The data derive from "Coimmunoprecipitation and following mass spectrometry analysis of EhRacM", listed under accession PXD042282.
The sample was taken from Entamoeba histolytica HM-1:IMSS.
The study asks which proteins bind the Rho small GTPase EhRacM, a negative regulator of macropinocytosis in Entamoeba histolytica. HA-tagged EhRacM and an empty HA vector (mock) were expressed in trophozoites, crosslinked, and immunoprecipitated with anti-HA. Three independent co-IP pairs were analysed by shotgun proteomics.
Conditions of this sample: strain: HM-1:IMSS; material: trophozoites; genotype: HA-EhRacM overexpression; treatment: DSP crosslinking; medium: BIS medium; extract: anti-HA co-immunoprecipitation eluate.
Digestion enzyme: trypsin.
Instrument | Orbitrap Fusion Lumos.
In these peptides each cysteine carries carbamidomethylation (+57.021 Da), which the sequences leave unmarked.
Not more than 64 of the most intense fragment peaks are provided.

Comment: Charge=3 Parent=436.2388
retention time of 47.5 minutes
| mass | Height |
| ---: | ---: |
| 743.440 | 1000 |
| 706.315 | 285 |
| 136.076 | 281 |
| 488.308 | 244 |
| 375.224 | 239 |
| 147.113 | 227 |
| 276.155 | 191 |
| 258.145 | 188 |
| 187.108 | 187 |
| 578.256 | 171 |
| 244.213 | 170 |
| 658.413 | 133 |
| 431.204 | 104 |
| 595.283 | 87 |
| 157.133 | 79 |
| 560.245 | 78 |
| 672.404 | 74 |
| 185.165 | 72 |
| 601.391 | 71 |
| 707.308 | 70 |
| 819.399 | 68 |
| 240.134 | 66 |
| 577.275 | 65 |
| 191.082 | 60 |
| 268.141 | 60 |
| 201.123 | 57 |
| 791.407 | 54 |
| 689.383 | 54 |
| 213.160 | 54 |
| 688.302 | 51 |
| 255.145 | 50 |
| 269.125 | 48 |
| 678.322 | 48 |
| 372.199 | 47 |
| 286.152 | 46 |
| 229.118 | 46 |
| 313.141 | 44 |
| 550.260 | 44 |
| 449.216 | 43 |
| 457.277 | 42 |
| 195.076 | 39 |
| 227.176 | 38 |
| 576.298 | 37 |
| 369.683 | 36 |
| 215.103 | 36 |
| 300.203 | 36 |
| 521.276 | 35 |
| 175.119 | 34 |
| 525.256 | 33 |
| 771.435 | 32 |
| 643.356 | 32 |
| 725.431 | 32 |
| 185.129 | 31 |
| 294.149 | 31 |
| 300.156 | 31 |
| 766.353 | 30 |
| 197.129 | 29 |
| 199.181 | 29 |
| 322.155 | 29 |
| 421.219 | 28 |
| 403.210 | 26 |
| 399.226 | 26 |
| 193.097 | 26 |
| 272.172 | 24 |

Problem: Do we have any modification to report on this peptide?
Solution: Negative.

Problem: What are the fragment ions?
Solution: b5 706.315; immonium Y 136.076; y4 488.308; y3 375.224; y1 147.113; y2 276.155; y2-H2O 258.145; b4 578.256; b3-H2O 431.204; b4-H2O 560.245; internal-LV-CO 185.165; y5 601.391; b6 819.399; internal-RYEQ 577.275; b2-H2O 268.141; internal-VE-CO 201.123; a6 791.407; internal-LV 213.160; b5-H2O 688.302; b2-NH3 269.125; a5 678.322; b2 286.152; internal-VE 229.118; a4 550.260; b3 449.216; internal-LL 227.176; internal-LL-CO 199.181; a3 421.219

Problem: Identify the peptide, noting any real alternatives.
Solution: ERYEQLLVEK (prob. 99%)

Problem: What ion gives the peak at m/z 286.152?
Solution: For m/z 286.152, the assignment is b2: the first 2 residues (ER), charge 1+.

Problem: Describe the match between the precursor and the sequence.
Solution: We calculate m/z 436.2382, so the error is +1.3 ppm.

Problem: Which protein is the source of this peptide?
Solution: Actinin-like protein, putative (EHI_164440, C4M1S6), residues 147 to 156 (not unique: other genes encoding it, 1).

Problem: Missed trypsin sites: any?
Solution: Yes; the enzyme missed 1, after R2.